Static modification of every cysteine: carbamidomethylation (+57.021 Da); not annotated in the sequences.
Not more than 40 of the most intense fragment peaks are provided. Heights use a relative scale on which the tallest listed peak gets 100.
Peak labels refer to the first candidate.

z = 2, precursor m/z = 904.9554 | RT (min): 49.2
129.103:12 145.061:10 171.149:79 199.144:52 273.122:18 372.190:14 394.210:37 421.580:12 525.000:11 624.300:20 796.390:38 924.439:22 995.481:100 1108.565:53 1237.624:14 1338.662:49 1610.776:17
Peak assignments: {"y3": 394.210, "y5": 624.300, "y7": 796.390, "y8": 924.439, "y9": 995.481, "y10": 1108.565, "y11": 1237.624, "y12": 1338.662, "y15": 1610.776, "b2": 199.144, "y1-H2O": 129.103, "a2": 171.149, "int SG": 145.061, "int SGQ": 273.122, "int VSGQ": 372.190}
Match: VVSGQTEIAQTATEGW(kyn)K
ID confidence: strong, 90%
PTMs: oxidation to kynurenine on W16 | Elemental formula: C77H125N21O29 | Calculated monoisotopic mass: 1807.8952 Da | Share of listed intensity explained: 96% | Backbone bonds with an ion: 9 of 16 | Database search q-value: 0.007 | Protein match: Sugar ABC transporter substrate-binding protein (chvE, A0ACD4B2R9) | Residues: 212-228 | Neutral mass: 1807.896 Da | Stretches of unproven order: S3-Q5, T11-A12, T13-E14, G15-K17

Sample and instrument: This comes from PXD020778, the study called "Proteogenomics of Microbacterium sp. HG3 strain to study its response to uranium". Taxon: Microbacterium sp. Experimental condition: strain: HG3. The enzyme used for digestion was trypsin. These spectra were measured on Q Exactive HF.